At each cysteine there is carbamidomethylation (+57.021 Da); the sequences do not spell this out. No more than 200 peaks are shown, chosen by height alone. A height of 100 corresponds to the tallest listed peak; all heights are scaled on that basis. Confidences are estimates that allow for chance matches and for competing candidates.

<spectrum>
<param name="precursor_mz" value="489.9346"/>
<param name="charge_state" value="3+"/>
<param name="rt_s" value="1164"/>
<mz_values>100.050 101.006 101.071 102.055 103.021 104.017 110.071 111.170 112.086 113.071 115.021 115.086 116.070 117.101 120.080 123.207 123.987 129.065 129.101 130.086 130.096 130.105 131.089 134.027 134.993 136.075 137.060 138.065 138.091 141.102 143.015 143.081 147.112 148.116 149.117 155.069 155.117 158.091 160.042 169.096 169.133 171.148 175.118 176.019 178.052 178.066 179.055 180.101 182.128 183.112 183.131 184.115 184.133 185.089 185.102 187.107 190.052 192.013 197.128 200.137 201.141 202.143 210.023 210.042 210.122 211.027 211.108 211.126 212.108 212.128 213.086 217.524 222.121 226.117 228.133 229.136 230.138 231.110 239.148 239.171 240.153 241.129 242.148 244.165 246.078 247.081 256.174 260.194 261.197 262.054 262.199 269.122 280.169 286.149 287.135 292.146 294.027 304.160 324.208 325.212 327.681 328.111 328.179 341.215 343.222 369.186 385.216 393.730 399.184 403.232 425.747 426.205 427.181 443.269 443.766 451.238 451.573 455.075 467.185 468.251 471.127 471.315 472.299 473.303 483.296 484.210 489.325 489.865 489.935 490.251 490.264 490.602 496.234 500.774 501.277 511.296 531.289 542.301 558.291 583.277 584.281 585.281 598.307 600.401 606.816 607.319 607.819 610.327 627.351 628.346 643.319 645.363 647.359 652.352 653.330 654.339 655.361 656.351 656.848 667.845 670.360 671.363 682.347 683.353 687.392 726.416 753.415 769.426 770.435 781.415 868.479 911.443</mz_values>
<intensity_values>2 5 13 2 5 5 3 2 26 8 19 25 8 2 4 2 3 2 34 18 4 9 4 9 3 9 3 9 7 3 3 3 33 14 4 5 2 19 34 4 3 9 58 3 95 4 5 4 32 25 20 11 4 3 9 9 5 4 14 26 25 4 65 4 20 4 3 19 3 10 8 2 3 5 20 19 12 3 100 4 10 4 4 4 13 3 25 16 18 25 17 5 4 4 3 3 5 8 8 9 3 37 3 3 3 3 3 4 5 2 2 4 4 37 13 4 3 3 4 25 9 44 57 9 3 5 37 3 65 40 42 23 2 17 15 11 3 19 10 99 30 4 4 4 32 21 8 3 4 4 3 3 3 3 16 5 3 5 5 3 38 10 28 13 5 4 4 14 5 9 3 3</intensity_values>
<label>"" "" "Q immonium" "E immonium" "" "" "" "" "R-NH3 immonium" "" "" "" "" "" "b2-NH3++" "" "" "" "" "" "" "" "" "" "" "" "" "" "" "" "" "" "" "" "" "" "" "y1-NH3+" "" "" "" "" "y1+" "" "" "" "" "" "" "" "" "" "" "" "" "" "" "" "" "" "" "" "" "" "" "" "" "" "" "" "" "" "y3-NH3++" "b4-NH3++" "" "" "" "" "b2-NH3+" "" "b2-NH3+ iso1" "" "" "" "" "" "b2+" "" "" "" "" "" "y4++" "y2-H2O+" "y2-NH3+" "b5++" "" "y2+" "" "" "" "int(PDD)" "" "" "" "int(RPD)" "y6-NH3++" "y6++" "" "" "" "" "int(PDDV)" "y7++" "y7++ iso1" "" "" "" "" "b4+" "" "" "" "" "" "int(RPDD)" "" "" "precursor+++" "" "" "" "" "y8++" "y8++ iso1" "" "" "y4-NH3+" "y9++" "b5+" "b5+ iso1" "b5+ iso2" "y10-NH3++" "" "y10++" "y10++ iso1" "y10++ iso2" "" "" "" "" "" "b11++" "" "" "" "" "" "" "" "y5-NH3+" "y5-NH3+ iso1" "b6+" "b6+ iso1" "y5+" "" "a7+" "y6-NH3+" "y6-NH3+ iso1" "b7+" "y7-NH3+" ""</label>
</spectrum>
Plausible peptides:
* VRPDDVVQVRER: 99%
Chemical formula: C61H106N22O20 | Mass error: -9.1 ppm | Explained intensity: 40% | Cleavages seen: 9 of 11 | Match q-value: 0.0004 | Source protein: Small ribosomal subunit protein uS4 (rpsD, Q9KXP5) | Location: 133-144 | Measured neutral mass: 1466.782 Da | Order not shown by the fragments: V1-R2, V9-R10

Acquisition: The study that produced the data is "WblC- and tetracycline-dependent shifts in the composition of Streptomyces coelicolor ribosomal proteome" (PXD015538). Origin (species): Streptomyces coelicolor A3(2). Conditions of this sample: strain: A3(2); material: 70S ribosome fraction; genotype: wblC deletion mutant; treatment: tetracycline; dose: 0.25 µg/ml; time: 2 h. Protease used: trypsin. Run on Q Exactive, fragmented with HCD.